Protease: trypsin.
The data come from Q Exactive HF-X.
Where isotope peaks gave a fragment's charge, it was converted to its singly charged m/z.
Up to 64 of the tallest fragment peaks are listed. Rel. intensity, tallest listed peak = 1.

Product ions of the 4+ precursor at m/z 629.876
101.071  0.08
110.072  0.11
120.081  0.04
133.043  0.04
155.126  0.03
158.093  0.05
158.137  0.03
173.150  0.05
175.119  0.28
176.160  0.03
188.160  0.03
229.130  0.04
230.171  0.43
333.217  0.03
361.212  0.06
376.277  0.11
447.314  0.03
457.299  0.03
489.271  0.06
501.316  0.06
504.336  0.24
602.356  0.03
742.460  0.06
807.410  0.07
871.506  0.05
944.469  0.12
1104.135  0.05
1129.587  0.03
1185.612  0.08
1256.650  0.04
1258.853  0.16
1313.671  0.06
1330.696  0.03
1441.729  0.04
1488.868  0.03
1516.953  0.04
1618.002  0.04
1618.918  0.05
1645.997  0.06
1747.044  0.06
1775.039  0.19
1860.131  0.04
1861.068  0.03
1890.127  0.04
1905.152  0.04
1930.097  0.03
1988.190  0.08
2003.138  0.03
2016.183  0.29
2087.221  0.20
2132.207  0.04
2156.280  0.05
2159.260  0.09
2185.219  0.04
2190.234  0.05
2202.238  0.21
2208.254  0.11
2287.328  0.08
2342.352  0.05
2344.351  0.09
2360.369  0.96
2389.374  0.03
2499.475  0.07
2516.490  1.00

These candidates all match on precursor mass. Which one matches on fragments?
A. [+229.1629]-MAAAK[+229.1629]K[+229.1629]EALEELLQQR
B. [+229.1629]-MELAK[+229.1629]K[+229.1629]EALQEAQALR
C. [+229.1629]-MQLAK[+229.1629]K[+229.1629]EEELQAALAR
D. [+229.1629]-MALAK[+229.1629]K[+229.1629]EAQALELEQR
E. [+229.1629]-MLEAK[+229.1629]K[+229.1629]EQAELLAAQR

C

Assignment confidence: very strong
Matched peaks: immonium Q at 101.07 | y1-NH3 at 158.09 | y1 at 175.12 | y2-NH3 at 229.13 | whole tag at 230.17 | a1 at 333.22 | b1 at 361.21 | b2 at 489.27 | y5 at 501.32 | b3 at 602.36 | y7 at 742.46 | y8 at 871.51 | y10 at 1129.59 | b7 at 1516.95 | a8 at 1618.00 | b8 at 1646.00 | a9 at 1747.04 | b9 at 1775.04 | a11 at 1988.19 | b11 at 2016.18 | b12 at 2087.22 | y15 at 2156.28 | precursor at 2516.49